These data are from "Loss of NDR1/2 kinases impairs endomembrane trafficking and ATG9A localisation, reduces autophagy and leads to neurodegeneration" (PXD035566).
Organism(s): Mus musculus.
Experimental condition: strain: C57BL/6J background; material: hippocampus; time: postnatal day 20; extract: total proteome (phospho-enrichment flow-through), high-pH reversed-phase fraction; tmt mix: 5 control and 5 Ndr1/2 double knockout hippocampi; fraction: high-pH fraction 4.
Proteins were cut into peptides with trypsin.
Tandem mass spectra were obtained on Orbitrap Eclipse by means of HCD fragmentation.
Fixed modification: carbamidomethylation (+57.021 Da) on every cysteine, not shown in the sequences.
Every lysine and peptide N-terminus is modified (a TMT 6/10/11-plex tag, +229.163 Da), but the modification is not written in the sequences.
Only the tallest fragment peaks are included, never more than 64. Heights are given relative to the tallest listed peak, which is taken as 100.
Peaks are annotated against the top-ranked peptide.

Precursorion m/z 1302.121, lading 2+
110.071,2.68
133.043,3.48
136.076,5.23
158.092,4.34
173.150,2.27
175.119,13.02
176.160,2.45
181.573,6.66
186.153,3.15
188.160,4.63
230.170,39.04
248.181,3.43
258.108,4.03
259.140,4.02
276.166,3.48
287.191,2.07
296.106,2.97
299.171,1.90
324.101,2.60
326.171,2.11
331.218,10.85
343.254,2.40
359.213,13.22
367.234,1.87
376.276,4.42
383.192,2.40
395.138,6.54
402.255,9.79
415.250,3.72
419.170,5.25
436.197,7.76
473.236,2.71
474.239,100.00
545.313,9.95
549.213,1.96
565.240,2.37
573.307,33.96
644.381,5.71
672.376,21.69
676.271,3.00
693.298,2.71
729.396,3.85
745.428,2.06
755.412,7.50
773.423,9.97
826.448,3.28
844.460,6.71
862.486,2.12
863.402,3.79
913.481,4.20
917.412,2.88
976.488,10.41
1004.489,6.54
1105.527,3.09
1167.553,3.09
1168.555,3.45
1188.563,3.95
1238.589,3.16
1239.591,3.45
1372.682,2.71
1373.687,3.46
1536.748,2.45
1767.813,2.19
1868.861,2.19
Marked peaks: 175.119: y1 +R | 276.166: y2 +T | 436.197: y3 +C | 565.240: y4 +E | 693.298: y5 +Q | 863.402: y7 +GI | 976.488: y8 +L | 1105.527: y9 +E | 359.213: b1 +E | 474.239: b2 +D | 573.307: b3 +V | 672.376: b4 +V | 773.423: b5 +T | 844.460: b6 +A | 1004.489: b7 +C | 1167.553: b8 +Y | 1238.589: b9 +A | 158.092: y1-NH3 | 259.140: y2-NH3 | 419.170: y3-NH3 | 676.271: y5-NH3 | 1188.563: y10-CH4SO | 1372.682: y12-CH4SO | 755.412: b5-H2O | 826.448: b6-H2O | 331.218: a1 | 545.313: a3 | 644.381: a4 | 745.428: a5 | 258.108: internal QE | 296.106: internal CY-CO | 299.171: internal GIQ | 324.101: internal CY | 395.138: internal ACY | 133.043: Imm-C(cam) | 136.076: Imm-Y | 230.170: whole tag | 1168.555: b8 isotope | 1239.591: b9 isotope | 1373.687: y12-CH4SO isotope
Hits:
1. EDVVTACYALM(+15.99)ELGIQECTR, probability 99%
Elemental formula: C106[13C]4H180N27[15N]O38S3
Intensity explained: 83%
Backbone bonds with an ion: 17 of 19
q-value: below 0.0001
Source protein: Neurochondrin (Ncdn, Q9Z0E0)
Protein positions: 331-350
Taxon: Mus musculus
Neutral mass: 2602.227 Da